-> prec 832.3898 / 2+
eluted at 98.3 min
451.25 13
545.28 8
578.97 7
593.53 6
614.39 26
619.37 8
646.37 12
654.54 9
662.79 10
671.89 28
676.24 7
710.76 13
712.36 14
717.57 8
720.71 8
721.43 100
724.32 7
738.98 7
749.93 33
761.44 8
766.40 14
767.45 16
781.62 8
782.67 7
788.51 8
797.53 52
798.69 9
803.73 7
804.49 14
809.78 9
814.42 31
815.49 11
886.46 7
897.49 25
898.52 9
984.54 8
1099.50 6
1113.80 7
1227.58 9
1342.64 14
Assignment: (tmtpro)-WQFMSDGADVGF
ID confidence: strong
Monoisotopic mass: 1662.7673 Da
Precursor mass error: -1.3 ppm
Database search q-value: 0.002
Protein: SEC14-like protein 2 (SEC14L2, O76054)
Residues: 305-316
Taxon: Homo sapiens
Residues the ladder does not order: W1-Q2, G7-A8, V10-F12
Ion assignments: b2 619.37 | b3 766.40 | y8 767.45 | b4 897.49 | b5 984.54 | b6 1099.50 | b8 1227.58 | b9 1342.64

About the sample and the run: The sample analysed here came from Homo sapiens. Conditions of this sample: material: retina (macular punch inferior to fovea); mixed in multiplex: post-mortem interval 12 h and 18 h, 7 donors; fraction: high pH fraction 26% acetonitrile. The protease here was trypsin. Instrument: Orbitrap Eclipse; fragmentation: CID. Fragments were measured at unit resolution, so match them within 0.5 m/z.